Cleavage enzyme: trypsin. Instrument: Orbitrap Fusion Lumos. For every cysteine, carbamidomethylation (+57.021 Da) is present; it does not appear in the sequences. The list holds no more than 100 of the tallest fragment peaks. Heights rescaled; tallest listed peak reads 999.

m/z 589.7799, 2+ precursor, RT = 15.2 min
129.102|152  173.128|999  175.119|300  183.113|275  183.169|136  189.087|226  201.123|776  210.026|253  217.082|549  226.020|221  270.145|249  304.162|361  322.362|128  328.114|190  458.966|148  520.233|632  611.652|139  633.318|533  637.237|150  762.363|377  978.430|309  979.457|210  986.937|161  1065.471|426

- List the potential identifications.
  LSSEELSEER (almost certain, 99%)

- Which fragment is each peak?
  y1 at 175.119, y2 at 304.162, y4 at 520.233, y5 at 633.318, y6 at 762.363, y8 at 978.430, y9 at 1065.471, b2 at 201.123, b2-H2O at 183.113, b3-H2O at 270.145, a2 at 173.128, int(SE-CO) at 189.087, int(SE) at 217.082

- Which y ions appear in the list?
  y1, y2, y4, y5, y6, y8 and y9.

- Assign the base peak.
  m/z 173.128 is assigned as a2, that is, the first 2 residues (LS), charge 1+, minus CO.

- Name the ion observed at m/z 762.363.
  m/z 762.363 is labelled y6, which refers to the last 6 residues (ELSEER), charge 1+.

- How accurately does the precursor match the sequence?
  The theoretical m/z is 589.7804, which gives an error of -0.9 ppm.